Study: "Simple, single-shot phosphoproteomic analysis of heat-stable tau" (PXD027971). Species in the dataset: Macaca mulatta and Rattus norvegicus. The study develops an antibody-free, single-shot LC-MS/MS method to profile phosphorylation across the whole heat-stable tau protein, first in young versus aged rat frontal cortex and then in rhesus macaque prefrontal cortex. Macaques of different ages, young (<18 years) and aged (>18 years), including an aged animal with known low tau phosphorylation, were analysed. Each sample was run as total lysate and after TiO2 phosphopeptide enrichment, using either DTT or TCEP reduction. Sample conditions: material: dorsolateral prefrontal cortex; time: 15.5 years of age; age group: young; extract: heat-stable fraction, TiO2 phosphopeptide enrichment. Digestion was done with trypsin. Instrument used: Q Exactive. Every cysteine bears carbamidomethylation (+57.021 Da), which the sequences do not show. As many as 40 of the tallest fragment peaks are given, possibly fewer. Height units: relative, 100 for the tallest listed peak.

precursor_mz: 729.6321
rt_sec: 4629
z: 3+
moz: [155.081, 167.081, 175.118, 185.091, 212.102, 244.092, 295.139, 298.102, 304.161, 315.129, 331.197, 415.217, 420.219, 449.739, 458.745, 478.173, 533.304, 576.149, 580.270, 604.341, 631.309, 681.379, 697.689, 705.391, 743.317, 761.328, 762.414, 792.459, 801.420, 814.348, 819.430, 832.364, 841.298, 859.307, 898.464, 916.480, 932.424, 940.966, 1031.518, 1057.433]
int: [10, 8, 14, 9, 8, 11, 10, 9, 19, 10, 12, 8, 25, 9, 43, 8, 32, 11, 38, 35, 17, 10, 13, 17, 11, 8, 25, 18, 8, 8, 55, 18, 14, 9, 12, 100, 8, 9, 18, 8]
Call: EMS[+79.9663]PS[+79.9663]PPAAQDPGGTALSSAR (99%)
Mass error: -0.3 ppm | Matched intensity: 67% | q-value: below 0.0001 | Precursor neutral mass: 2185.874 Da
Labelled peaks: [(175.12, "y_1"), (420.22, "y_4"), (533.30, "y_5"), (604.34, "y_6"), (705.39, "y_7"), (762.41, "y_8"), (819.43, "y_9"), (916.48, "y_10"), (458.75, "y_10++"), (1031.52, "y_11"), (801.42, "y_9-H2O"), (898.46, "y_10-H2O"), (449.74, "y_10-H2O++"), (859.31, "b_8-H3PO4"), (155.08, "PG internal"), (212.10, "PGG internal"), (244.09, "QD internal"), (315.13, "AQD internal"), (580.27, "PPAAQD internal")]